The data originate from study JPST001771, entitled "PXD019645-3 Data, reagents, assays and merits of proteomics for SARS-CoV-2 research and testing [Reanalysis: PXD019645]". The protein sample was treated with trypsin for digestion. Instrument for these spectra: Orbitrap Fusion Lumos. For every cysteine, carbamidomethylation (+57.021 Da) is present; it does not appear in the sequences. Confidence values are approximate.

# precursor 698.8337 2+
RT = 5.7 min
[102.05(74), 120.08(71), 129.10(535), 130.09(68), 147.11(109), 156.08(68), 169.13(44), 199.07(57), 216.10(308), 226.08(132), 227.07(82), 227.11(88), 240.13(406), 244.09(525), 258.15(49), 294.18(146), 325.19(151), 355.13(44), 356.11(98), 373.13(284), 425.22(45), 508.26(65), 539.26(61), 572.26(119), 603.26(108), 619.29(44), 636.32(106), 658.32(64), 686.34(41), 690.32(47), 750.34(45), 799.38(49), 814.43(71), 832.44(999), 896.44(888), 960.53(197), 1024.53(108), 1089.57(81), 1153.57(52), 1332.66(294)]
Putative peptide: NEEKPVQM(+15.99)MFK
Reliability: highly likely, 90%
Alternatives: NEEKPVQMM(+15.99)FK, less likely, 5%
Too few site-determining ions to place the modification firmly.
Calculated mass: 1395.6527 Da; Share of listed intensity explained: 86%; Precursor neutral mass: 1395.653 Da; Order not shown by the fragments: N1-E2, V6-Q7
Ions assigned, taking the likeliest candidate: imm E 102.05, imm F 120.08, y1-H2O 129.10, y1-NH3 130.09, y1 147.11, a2 216.10, b2-H2O 226.08, b2-NH3 227.07, internal EK-H2O 240.13, b2 244.09, internal EK 258.15, y2 294.18, internal PVQ 325.19, b3-H2O 355.13, b3-NH3 356.11, b3 373.13, y3 425.22, y4-CH4SO 508.26, y4 572.26, internal PVQM(+15.99)M 603.26, y5-CH4SO 636.32, p-NH3 2+ 690.32, y6 799.38, y7-CH4SO 832.44, y7 896.44, y8-CH4SO 960.53, y8 1024.53, y9 1153.57